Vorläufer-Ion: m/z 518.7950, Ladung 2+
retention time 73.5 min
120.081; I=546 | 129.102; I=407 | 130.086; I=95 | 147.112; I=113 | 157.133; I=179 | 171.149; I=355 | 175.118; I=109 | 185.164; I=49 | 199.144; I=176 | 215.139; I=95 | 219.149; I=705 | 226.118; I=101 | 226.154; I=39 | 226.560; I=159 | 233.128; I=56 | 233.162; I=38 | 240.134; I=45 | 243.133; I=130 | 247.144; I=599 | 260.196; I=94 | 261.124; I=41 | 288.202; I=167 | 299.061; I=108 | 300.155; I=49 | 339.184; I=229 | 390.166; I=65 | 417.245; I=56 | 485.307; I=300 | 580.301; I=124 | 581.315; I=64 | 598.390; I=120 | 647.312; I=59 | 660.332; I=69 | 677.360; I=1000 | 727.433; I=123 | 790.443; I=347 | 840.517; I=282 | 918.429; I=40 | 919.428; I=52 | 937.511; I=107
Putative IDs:
#1 VFLPYELR 0.99
Elemental formula: C51H77N11O12
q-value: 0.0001
From protein: Alcohol dehydrogenase, class IV (Ferpe_1132, H9UCJ0)
Protein's organism: Fervidobacterium pennivorans
Order not fixed by the main ion series: P4-Y5
Peak identities: 175.12 y1, 288.20 y2, 417.25 y3, 677.36 y5, 339.18 y5^2+, 790.44 y6, 937.51 y7, 247.14 b2, 660.33 y5-NH3, 219.15 a2, 215.14 internal EL-CO, 233.13 internal PY-CO, 243.13 internal EL, 261.12 internal PY, 390.17 internal PYE, 120.08 immonium F

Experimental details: Source species: Fervidobacterium pennivorans DSM 9078. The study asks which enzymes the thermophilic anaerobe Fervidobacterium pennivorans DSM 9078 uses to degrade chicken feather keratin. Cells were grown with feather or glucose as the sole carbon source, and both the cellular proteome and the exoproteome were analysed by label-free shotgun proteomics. Sample details: strain: DSM 9078; genome: CP003260. Enzyme used for proteolysis: trypsin. Which instrument? Orbitrap Exploris 480.